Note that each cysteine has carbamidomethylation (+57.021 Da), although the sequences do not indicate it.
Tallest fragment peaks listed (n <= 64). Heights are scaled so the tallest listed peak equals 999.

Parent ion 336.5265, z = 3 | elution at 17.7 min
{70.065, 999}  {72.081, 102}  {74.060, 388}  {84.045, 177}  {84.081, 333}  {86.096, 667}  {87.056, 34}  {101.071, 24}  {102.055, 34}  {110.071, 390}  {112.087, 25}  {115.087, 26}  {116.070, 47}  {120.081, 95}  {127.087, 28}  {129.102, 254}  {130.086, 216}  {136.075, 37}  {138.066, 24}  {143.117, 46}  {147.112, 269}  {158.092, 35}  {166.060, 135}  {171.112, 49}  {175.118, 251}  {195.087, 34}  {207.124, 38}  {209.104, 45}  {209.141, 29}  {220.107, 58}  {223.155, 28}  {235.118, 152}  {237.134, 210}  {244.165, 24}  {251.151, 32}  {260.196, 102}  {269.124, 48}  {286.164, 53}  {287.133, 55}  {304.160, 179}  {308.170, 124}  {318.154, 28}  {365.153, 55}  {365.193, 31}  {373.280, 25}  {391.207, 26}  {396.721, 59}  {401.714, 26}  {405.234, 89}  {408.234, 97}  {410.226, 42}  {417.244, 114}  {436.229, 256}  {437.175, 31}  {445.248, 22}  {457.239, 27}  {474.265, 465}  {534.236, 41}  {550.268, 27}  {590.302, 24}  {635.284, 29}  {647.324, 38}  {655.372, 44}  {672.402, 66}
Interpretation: TPHGQNLLK, probability 99%
Mods: none; Elemental formula: C44H74N14O13; Matched intensity: 62%; Backbone bonds with an ion: 6 of 8; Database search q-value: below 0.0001; Neutral mass: 1006.558 Da; Order not fixed by the main ion series: T1-P2, G4-Q5
Fragment ions: 70.065 = immonium P; 86.096 = immonium L/I; 110.071 = immonium H; 74.060 = y1^2; 84.081 = immonium K-NH3; 147.112 = y1; 129.102 = y1-H2O; 130.086 = y1-NH3; 84.045 = immonium Q-NH3; 235.118 = internal-PH; 308.170 = a3; 260.196 = y2; 405.234 = y7^2; 672.402 = y6; 396.721 = y7-NH3^2; 171.112 = a2; 655.372 = y6-NH3; 534.236 = internal-PHGQN; 647.324 = internal-PHGQNL; 207.124 = internal-PH-CO; 195.087 = internal-HG; 87.056 = immonium N; 635.284 = b6; 373.280 = y3; 244.165 = y4^2; 101.071 = immonium Q; 445.248 = y8-NH3^2

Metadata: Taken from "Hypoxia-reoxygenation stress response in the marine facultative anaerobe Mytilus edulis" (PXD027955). The sample material stems from Mytilus edulis. Digestion was done with trypsin. Acquisition instrument: Q Exactive.